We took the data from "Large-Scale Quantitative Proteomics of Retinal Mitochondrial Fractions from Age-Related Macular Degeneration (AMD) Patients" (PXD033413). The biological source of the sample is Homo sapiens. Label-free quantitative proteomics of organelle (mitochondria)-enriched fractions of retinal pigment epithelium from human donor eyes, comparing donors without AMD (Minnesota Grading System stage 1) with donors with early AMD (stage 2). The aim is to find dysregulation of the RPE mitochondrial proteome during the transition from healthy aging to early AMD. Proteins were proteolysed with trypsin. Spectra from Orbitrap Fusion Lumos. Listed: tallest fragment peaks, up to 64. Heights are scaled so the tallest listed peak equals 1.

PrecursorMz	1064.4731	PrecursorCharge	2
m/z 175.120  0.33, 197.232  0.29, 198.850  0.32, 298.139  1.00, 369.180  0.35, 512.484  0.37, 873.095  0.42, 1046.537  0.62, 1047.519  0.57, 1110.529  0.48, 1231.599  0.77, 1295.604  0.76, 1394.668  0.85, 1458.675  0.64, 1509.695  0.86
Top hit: APEAWDYGQGFVNEEM[Oxidation]IR 90%
Modified residues: oxidation on M16
Elemental formula: C94H134N24O31S
Calculated monoisotopic mass: 2126.9368 Da
Mass error: -2.4 ppm
Bond coverage: 6 of 17
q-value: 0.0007
Protein: NADH-cytochrome b5 reductase 3 (CYB5R3, P00387)
Residues the ladder does not order: A1-E3, W5-D6, G8-Q9, G10-I17
Interpreted peaks:
  175.12 y1
  298.14 b3
  369.18 b4
  1046.54 y9-CH4SO
  1110.53 y9
  1295.60 y11
  1394.67 y12-CH4SO
  1458.68 y12
  1509.70 y13-CH4SO